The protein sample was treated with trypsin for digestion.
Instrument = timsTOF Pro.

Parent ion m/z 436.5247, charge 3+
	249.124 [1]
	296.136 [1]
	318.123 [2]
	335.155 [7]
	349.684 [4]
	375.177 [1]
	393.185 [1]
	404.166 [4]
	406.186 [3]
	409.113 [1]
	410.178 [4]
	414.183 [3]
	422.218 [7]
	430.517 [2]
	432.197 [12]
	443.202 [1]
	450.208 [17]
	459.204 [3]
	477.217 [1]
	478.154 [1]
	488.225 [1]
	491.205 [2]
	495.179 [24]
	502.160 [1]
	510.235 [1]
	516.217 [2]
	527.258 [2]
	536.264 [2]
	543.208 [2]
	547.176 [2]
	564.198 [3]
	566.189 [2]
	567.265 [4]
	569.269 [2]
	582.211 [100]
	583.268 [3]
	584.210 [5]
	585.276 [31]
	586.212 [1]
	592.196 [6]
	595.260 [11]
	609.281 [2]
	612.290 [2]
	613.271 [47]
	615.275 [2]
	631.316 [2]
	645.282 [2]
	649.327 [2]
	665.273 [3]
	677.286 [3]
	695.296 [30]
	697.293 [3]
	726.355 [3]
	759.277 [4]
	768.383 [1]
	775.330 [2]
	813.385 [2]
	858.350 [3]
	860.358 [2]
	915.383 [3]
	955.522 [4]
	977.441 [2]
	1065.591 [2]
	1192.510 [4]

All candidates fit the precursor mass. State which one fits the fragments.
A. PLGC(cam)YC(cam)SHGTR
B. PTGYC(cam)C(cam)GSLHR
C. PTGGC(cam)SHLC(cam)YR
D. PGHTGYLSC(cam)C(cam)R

Answer: D
Matches among the b and y ions: 0 for A, 0 for B, 0 for C and 10 for D.

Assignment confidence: 99%
Fragment ions: 296.136: int. GHT, 318.123: y2-NH3+, 375.177: b4-H2O+, 393.185: b4+, 430.517: p-H2O+++, 432.197: b5-H2O+, 450.208: b5+, 478.154: y3-NH3+, 495.179: y3+, 564.198: y4-H2O+, 582.211: y4+, 585.276: a6+, 595.260: b6-H2O+, 613.271: b6+, 677.286: y5-H2O+, 695.296: y5+, 726.355: b7+, 813.385: b8+, 858.350: y6+, 915.383: y7+, 1192.510: y10-H2O+